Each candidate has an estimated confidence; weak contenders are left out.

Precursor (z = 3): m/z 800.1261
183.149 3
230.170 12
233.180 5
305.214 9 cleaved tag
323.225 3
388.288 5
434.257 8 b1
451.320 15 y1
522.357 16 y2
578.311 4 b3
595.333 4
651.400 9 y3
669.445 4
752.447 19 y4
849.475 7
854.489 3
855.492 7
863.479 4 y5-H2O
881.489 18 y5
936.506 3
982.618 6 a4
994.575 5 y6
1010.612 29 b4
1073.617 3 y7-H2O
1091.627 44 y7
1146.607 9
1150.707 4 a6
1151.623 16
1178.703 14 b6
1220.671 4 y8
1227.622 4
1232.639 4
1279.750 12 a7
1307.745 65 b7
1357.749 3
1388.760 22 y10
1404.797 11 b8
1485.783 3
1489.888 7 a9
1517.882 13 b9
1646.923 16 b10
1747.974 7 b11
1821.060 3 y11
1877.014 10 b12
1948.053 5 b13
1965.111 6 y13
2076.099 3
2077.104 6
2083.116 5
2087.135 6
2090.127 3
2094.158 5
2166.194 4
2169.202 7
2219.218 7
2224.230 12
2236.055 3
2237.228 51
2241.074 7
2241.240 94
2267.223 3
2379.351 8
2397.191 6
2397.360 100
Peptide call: (+304.21)-EGSK(+304.21)PAEPIETEAK(+304.21) (near certain)
Modifications: a TMTpro tag on the N-terminus, a TMTpro tag on K4 and a TMTpro tag on K14
Calculated mass: 2397.3573 Da
Error: -0.3 ppm
Cleavages seen: 11 of 13
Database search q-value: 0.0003
Source protein: Protein TANC1 (Tanc1, Q6F6B3)
Position in protein: 108-121
Species: Rattus norvegicus
Measured neutral mass: 2397.356 Da
Order taken from the database: G2-S3, P5-A6

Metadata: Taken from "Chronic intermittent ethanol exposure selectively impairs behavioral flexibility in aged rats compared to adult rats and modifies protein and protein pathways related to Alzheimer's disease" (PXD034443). The sample under study is from Rattus norvegicus. Recorded for this sample: material: hippocampus; time: young adult (8 weeks old at start); tmt mix: ethanol gavage and water gavage rats; fraction: 18. Cleavage enzyme: trypsin. The data come from Q Exactive HF.